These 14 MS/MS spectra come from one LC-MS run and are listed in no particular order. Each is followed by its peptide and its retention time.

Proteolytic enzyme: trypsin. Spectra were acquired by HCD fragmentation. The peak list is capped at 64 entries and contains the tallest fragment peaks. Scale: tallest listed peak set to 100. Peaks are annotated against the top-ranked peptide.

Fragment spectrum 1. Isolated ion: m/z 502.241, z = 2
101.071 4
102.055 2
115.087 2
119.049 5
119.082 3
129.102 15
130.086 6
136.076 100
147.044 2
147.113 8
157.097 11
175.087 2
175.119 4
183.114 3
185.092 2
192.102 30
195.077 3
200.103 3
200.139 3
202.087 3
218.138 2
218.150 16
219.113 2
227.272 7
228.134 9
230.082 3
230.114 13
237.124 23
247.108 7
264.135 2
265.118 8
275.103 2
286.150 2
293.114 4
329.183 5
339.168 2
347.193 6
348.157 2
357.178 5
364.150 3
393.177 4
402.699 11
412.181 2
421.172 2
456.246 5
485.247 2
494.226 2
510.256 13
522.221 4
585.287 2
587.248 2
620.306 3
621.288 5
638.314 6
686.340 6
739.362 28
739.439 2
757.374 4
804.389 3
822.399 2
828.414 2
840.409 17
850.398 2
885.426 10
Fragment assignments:
mz,ion
147.113,y1
218.150,y2
347.193,y3
510.256,y4
638.314,y5
739.362,y6
840.409,y7
265.118,b2
494.226,b4
129.102,y1-H2O
130.086,y1-NH3
200.139,y2-H2O
329.183,y3-H2O
620.306,y5-H2O
621.288,y5-NH3
822.399,y7-H2O
247.108,b2-H2O
348.157,b3-H2O
237.124,a2
230.114,TQ internal
275.103,YE-H2O internal
293.114,YE internal
364.150,YEA internal
393.177,TQY internal
421.172,QYE internal
522.221,TQYE internal
101.071,imm. Q
102.055,imm. E
136.076,imm. Y
Call: YTTQYEAK
Conf.: confident
tR = 7.5 min

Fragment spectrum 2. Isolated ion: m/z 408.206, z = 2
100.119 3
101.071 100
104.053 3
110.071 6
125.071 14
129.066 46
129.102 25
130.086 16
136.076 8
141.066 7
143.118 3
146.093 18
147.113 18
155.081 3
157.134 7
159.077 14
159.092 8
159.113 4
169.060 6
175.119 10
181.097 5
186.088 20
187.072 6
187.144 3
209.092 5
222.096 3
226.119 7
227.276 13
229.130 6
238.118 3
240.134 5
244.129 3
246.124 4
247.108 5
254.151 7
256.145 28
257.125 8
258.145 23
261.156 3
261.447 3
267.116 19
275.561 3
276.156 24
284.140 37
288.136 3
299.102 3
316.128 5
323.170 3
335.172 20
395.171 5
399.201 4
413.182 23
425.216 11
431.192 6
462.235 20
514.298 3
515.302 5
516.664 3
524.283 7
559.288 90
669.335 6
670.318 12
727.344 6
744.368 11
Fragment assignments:
mz,ion
147.113,y1
276.156,y2
462.235,y3
559.288,y4
744.368,y6
129.066,b2
257.125,b3
129.102,y1-H2O
130.086,y1-NH3
258.145,y2-H2O
669.335,y5-H2O
670.318,y5-NH3
335.172,y5-H2O++
727.344,y6-NH3
101.071,a2
229.130,a3
399.201,precursor-H2O++
186.088,GQ internal
226.119,QP internal
256.145,PW-CO internal
284.140,PW internal
288.136,WE-CO internal
316.128,WE internal
395.171,PWE-H2O internal
413.182,PWE internal
159.092,imm. W
Call: AGQPWEK
Conf.: confident
tR = 9.7 min

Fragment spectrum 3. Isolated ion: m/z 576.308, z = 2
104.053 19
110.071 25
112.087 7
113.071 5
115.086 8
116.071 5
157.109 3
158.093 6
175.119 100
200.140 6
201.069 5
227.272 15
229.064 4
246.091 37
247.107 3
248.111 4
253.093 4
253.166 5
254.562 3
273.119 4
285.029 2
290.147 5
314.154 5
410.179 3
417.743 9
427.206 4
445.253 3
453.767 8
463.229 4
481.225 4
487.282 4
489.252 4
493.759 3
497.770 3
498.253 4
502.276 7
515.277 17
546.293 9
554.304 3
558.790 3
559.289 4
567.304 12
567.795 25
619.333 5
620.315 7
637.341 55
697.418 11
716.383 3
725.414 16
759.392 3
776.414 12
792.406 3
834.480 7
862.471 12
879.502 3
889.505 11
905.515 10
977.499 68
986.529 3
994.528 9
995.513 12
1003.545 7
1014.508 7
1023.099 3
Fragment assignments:
mz,ion
175.119,y1
290.147,y2
427.206,y3
637.341,y5
453.767,y7++
246.091,b2
515.277,b4
725.414,b6
862.471,b7
977.499,b8
489.252,b8++
157.109,y1-H2O
158.093,y1-NH3
273.119,y2-NH3
410.179,y3-NH3
619.333,y5-H2O
620.315,y5-NH3
776.414,y6-NH3
889.505,y7-NH3
445.253,y7-NH3++
1003.545,y8-NH3
502.276,y8-NH3++
229.064,b2-NH3
498.253,b4-NH3
487.282,a4
697.418,a6
834.480,a7
567.304,precursor-H2O++
567.795,precursor-NH3++
253.093,HD internal
463.229,PLHD internal
104.053,imm. M
110.071,imm. H
112.087,imm. R-NH3
Call: MNIRPLHDR
Conf.: confident
tR = 10.1 min

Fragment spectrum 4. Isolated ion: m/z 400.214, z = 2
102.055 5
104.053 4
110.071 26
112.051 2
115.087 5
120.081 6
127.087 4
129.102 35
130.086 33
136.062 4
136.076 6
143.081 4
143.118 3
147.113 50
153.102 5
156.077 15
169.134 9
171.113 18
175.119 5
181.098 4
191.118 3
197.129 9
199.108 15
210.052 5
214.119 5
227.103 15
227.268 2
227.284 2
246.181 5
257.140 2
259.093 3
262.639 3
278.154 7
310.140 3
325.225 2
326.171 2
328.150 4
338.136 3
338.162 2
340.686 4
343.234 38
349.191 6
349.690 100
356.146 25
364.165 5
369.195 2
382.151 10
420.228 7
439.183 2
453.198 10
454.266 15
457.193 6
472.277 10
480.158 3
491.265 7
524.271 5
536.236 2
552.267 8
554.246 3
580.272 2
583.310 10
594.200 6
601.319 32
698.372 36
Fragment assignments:
mz,ion
147.113,y1
246.181,y2
343.234,y3
472.277,y4
601.319,y5
698.372,y6
349.690,y6++
199.108,b2
328.150,b3
457.193,b4
554.246,b5
129.102,y1-H2O
130.086,y1-NH3
325.225,y3-H2O
454.266,y4-H2O
583.310,y5-H2O
340.686,y6-H2O++
181.098,b2-H2O
310.140,b3-H2O
439.183,b4-H2O
536.236,b5-H2O
171.113,a2
169.134,PV-CO internal
197.129,PV internal
227.103,PE internal
259.093,EE internal
326.171,EPV internal
338.136,PEE-H2O internal
356.146,PEE internal
453.198,PEEP internal
552.267,PEEPV internal
102.055,imm. E
Call: TPEEPVK
Conf.: confident
tR = 4.9 min

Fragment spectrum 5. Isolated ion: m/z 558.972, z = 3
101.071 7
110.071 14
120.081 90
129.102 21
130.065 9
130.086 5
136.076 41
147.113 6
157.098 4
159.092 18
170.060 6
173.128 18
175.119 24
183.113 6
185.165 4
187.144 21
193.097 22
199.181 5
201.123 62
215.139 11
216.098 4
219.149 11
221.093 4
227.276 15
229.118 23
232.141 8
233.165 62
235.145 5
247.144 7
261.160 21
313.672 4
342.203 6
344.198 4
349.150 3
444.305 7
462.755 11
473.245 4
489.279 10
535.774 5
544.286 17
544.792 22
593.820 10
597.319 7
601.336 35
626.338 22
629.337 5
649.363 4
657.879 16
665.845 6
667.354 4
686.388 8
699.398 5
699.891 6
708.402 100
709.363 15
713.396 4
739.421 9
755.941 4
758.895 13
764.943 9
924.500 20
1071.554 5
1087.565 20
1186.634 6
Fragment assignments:
mz,ion
175.119,y1
626.338,y5
313.672,y5++
739.421,y6
924.500,y8
462.755,y8++
1087.565,y9
544.286,y9++
667.354,y11++
229.118,b2
342.203,b3
1186.634,b10
593.820,b10++
535.774,y9-NH3++
201.123,a2
193.097,YG-CO internal
216.098,NT internal
219.149,FV-CO internal
221.093,YG internal
233.165,LF-CO internal
247.144,FV internal
261.160,LF internal
349.150,YGQ internal
101.071,imm. Q
110.071,imm. H
120.081,imm. F
136.076,imm. Y
544.792,y9++ isotope
Call: DILFVYGQIHNTVR
Conf.: confident
tR = 51.7 min

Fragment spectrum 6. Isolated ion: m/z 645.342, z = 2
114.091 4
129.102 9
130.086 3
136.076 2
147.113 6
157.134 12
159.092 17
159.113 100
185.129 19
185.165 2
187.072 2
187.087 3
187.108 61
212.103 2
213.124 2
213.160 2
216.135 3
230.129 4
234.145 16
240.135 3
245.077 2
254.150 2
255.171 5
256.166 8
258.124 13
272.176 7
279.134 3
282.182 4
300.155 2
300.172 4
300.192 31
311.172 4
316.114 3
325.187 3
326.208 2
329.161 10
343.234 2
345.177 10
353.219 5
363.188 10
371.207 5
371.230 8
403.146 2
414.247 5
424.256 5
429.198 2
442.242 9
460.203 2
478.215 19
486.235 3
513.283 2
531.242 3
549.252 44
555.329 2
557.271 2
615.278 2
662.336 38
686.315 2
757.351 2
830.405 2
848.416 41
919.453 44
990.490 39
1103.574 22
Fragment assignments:
mz,ion
147.113,y1
234.145,y2
363.188,y3
478.215,y4
549.252,y5
662.336,y6
848.416,y7
919.453,y8
990.490,y9
1103.574,y10
187.108,b2
300.192,b3
371.230,b4
129.102,y1-H2O
130.086,y1-NH3
216.135,y2-H2O
345.177,y3-H2O
460.203,y4-H2O
531.242,y5-H2O
830.405,y7-H2O
282.182,b3-H2O
353.219,b4-H2O
424.256,b5-H2O
159.113,a2
343.234,a4
157.134,LA-CO internal
185.129,LA internal
185.165,VL-CO internal
187.072,AD internal
213.160,VL internal
230.129,AW-CO internal
245.077,DE internal
256.166,LAA internal
258.124,AW internal
272.176,WI-CO internal
300.155,IAD internal
300.172,WI internal
316.114,ADE internal
329.161,AAW internal
371.207,AWI internal
403.146,ADES internal
429.198,IADE internal
442.242,LAAW internal
486.235,WIAD internal
159.092,imm. W
Call: SVLAAWIADESK
Conf.: confident
tR = 50.6 min

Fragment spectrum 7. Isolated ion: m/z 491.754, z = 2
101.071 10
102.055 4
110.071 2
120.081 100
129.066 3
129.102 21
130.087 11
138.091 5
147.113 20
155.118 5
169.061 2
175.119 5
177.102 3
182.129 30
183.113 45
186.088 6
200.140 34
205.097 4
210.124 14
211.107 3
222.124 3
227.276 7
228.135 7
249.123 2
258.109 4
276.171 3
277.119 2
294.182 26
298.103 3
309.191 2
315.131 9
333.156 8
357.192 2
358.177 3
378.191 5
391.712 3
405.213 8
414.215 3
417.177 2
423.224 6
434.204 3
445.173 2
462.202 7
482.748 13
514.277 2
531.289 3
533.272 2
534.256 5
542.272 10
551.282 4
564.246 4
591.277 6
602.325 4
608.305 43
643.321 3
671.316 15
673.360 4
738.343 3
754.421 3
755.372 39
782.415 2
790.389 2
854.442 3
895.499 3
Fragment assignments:
mz,ion
147.113,y1
294.182,y2
423.224,y3
551.282,y4
608.305,y5
755.372,y6
378.191,y6++
854.442,y7
228.135,b2
129.102,y1-H2O
130.087,y1-NH3
276.171,y2-H2O
405.213,y3-H2O
533.272,y4-H2O
534.256,y4-NH3
591.277,y5-NH3
738.343,y6-NH3
210.124,b2-H2O
211.107,b2-NH3
357.192,b3-H2O
358.177,b3-NH3
414.215,b4-H2O
542.272,b5-H2O
671.316,b6-H2O
101.071,a1
200.140,a2
482.748,precursor-H2O++
177.102,FG-CO internal
186.088,GQ internal
205.097,FG internal
249.123,EF-CO internal
258.109,QE internal
277.119,EF internal
315.131,GQE internal
333.156,FGQ internal
462.202,FGQE internal
102.055,imm. E
120.081,imm. F
Call: QVFGQEFK
Conf.: confident
tR = 22.4 min

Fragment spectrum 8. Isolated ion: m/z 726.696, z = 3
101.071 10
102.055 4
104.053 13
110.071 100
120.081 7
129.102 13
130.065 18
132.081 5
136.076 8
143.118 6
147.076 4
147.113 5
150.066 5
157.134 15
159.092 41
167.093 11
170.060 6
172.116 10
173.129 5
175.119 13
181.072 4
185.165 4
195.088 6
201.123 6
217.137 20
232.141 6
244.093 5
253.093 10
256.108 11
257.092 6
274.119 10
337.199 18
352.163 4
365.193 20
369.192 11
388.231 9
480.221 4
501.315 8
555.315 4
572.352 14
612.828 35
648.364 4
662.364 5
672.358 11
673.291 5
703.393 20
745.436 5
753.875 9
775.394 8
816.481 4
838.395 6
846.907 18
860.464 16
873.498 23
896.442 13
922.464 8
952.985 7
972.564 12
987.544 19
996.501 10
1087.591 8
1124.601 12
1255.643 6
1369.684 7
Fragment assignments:
mz,ion
175.119,y1
388.231,y4
501.315,y5
572.352,y6
703.393,y7
816.481,y8
873.498,y9
987.544,y10
1124.601,y11
1255.643,y12
1369.684,y13
753.875,y14++
846.907,y16++
896.442,y17++
952.985,y18++
996.501,y19++
274.119,b2
838.395,y16-NH3++
256.108,b2-H2O
369.192,b3-H2O
673.291,b12-NH3++
173.129,SL-CO internal
201.123,SL internal
102.055,imm. E
104.053,imm. M
110.071,imm. H
159.092,imm. W
Call: WSLVGEHNMHNGLMAIAAAR
Conf.: confident
tR = 46.6 min

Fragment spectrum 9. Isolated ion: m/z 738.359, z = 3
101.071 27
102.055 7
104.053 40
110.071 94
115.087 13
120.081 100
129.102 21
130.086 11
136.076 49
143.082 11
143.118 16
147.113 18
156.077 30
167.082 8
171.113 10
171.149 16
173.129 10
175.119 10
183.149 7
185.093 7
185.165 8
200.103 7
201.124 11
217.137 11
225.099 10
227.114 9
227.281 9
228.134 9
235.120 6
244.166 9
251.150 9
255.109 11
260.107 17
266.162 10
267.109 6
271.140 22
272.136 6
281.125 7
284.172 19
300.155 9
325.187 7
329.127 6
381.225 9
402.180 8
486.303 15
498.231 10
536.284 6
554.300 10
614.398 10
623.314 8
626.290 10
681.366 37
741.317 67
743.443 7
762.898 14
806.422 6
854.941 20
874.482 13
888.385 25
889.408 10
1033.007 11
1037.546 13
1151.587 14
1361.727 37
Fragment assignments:
mz,ion
175.119,y1
486.303,y4
614.398,y5
743.443,y6
874.482,y7
1037.546,y8
1151.587,y9
1361.727,y11
681.366,y11++
762.898,y12++
806.422,y13++
854.941,y14++
260.107,b3
101.071,a2
325.187,PLN internal
102.055,imm. E
104.053,imm. M
136.076,imm. Y
Call: AGMMNPSYPLNYMEKPLTR
Conf.: confident
tR = 50.9 min

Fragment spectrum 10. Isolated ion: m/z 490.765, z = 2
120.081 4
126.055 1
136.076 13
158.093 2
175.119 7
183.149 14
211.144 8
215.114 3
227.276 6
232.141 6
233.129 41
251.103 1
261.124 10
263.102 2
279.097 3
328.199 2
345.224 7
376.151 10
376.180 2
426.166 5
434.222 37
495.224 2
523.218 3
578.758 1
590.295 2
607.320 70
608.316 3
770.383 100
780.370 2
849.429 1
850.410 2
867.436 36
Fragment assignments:
mz,ion
175.119,y1
232.141,y2
345.224,y3
607.320,y5
770.383,y6
867.436,y7
434.222,y7++
211.144,b2
158.093,y1-NH3
215.114,y2-NH3
328.199,y3-NH3
590.295,y5-NH3
849.429,y7-H2O
850.410,y7-NH3
183.149,a2
233.129,PY-CO internal
251.103,YD-CO internal
261.124,PY internal
263.102,DF internal
279.097,YD internal
376.151,PYD internal
426.166,YDF internal
523.218,PYDF internal
120.081,imm. F
136.076,imm. Y
Call: LPYDFLGR
Conf.: confident
tR = 45.5 min

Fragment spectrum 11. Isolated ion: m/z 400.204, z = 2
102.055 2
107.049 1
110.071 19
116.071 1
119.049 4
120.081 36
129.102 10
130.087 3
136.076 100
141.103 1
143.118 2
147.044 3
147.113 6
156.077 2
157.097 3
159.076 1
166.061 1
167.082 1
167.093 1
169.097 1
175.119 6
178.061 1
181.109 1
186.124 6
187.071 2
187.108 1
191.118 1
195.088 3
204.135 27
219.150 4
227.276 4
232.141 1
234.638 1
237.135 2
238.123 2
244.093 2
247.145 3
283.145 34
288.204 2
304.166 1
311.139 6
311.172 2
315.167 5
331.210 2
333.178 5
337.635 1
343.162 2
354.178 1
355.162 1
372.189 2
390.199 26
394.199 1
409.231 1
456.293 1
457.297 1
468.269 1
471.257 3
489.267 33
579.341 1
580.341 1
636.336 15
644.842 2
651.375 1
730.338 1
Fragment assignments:
mz,ion
147.113,y1
204.135,y2
333.178,y3
390.199,y4
489.267,y5
636.336,y6
311.139,b2
129.102,y1-H2O
130.087,y1-NH3
186.124,y2-H2O
187.108,y2-NH3
315.167,y3-H2O
372.189,y4-H2O
471.257,y5-H2O
283.145,a2
157.097,VG internal
159.076,GE-CO internal
187.071,GE internal
219.150,FV-CO internal
244.093,GEG internal
247.145,FV internal
304.166,FVG internal
343.162,VGEG internal
102.055,imm. E
120.081,imm. F
136.076,imm. Y
Call: YFVGEGK
Conf.: confident
tR = 13.1 min

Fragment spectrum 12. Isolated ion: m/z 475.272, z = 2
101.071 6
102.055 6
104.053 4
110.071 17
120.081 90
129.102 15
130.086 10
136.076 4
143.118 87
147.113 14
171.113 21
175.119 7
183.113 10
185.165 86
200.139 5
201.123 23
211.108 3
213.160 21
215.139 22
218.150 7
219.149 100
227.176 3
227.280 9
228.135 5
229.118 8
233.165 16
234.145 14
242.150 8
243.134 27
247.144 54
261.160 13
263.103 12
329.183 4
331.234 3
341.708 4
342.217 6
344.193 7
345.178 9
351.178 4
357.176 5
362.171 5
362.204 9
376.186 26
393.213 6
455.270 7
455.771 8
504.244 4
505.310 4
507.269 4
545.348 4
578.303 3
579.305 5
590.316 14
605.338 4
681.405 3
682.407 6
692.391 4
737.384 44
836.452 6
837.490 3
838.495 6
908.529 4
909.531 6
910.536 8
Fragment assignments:
mz,ion
147.113,y1
234.145,y2
362.204,y3
590.316,y5
737.384,y6
836.452,y7
213.160,b2
129.102,y1-H2O
130.086,y1-NH3
344.193,y3-H2O
345.178,y3-NH3
342.217,b3-H2O
185.165,a2
329.183,LQS internal
357.176,DLQ internal
362.171,VFD internal
376.186,FDL internal
504.244,FDLQ internal
101.071,imm. Q
120.081,imm. F
Call: LVFDLQSK
Conf.: confident
Likely interfering peptide: AVLEVAGVHNVLAK, 3+, precursor 473.95. Ions: b2 171.113, y2 218.150, y3 331.234, y6 681.405, y8 837.490, y9 908.529
tR = 35.1 min

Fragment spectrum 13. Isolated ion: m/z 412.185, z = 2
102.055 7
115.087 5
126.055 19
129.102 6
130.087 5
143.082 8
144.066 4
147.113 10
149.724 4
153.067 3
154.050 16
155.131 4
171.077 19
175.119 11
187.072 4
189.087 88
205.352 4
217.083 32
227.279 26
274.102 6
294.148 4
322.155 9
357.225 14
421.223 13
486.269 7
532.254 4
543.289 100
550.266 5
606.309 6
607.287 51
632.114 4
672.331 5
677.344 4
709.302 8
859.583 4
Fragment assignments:
mz,ion
175.119,y1
322.155,y2
421.223,y3
550.266,y4
607.287,y5
217.083,b2
274.102,b3
357.225,y3-CH4SO
486.269,y4-CH4SO
532.254,y4-H2O
543.289,y5-CH4SO
672.331,y6-CH4SO
189.087,a2
187.072,EG internal
102.055,imm. E
Call: SEGEVM[+15.9949]R
Conf.: confident
tR = 0.2 min

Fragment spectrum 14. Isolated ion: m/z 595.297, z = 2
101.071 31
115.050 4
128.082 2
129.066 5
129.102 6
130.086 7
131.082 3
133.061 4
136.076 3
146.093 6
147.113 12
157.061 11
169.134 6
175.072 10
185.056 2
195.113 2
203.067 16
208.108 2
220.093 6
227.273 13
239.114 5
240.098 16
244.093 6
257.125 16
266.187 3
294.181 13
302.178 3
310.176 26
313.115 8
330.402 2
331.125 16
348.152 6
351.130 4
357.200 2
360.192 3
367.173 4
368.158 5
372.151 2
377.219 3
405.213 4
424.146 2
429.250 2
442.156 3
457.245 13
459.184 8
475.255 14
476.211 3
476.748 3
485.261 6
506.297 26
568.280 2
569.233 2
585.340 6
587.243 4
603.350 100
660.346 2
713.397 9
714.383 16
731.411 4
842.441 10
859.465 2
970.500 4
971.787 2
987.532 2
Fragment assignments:
mz,ion
147.113,y1
310.176,y2
506.297,y4
603.350,y5
302.178,y5++
731.411,y6
859.465,y7
987.532,y8
203.067,b2
331.125,b3
459.184,b4
587.243,b5
129.102,y1-H2O
130.086,y1-NH3
714.383,y6-NH3
842.441,y7-NH3
970.500,y8-NH3
185.056,b2-H2O
313.115,b3-H2O
442.156,b4-NH3
569.233,b5-H2O
175.072,a2
195.113,PP internal
244.093,DQ internal
257.125,QQ internal
294.181,PPV internal
360.192,PVY internal
372.151,DQQ internal
457.245,PPVY internal
101.071,imm. Q
136.076,imm. Y
Call: SDQQQPPVYK
Conf.: confident
tR = 9.7 min